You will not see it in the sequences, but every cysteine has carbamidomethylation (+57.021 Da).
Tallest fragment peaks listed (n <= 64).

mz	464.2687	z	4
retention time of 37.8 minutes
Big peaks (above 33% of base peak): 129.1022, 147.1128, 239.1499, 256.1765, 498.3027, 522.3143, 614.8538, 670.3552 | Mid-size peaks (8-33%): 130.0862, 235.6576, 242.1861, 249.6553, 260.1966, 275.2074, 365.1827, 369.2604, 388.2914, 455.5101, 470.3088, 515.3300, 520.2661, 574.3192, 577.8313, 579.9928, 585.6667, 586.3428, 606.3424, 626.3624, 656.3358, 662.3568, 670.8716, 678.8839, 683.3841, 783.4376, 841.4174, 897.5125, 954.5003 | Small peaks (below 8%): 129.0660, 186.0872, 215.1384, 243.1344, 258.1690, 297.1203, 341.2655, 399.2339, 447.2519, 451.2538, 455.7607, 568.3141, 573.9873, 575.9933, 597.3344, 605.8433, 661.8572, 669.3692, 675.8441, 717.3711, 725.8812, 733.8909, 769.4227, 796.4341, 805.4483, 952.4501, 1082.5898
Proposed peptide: VRLEQGQLREQELKK 99%
Mods: none; Elemental formula: C79H140N26O25; Calculated monoisotopic mass: 1853.0483 Da; Share of listed intensity explained: 63%; Bonds covered: 11 of 14; Protein's organism: Trichoplusia ni; Order taken from the database: L8-Q11
Peaks accounted for:
ion	m/z
y1-H2O	129.1022
y1-NH3	130.0862
y1	147.1128
int QG	186.0872
int LE-CO	215.1384
b2-NH3	239.1499
int LK	242.1861
int LE	243.1344
b4²⁺	249.6553
b2	256.1765
y2	275.2074
a3	341.2655
b3	369.2604
y3	388.2914
int RLE	399.2339
a4	470.3088
b4	498.3027
y8²⁺	522.3143
y9-NH3²⁺	577.8313
y14³⁺	585.6667
y9²⁺	586.3428
y10-H2O²⁺	605.8433
y10-NH3²⁺	606.3424
y10²⁺	614.8538
b5	626.3624
b11²⁺	669.3692
y11²⁺	678.8839
b6	683.3841
b12²⁺	733.8909

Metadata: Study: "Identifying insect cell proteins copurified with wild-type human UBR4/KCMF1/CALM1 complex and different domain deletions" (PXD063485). The sample comes from Trichoplusia ni. Experimental condition: strain: High Five cells; material: purified recombinant human UBR4/KCMF1/CALM1 complex with copurified insect proteins; extract: HisTrap affinity and size-exclusion purification. The proteins underwent trypsin digestion. Mass spectrometer Orbitrap Exploris 480, fragmentation HCD.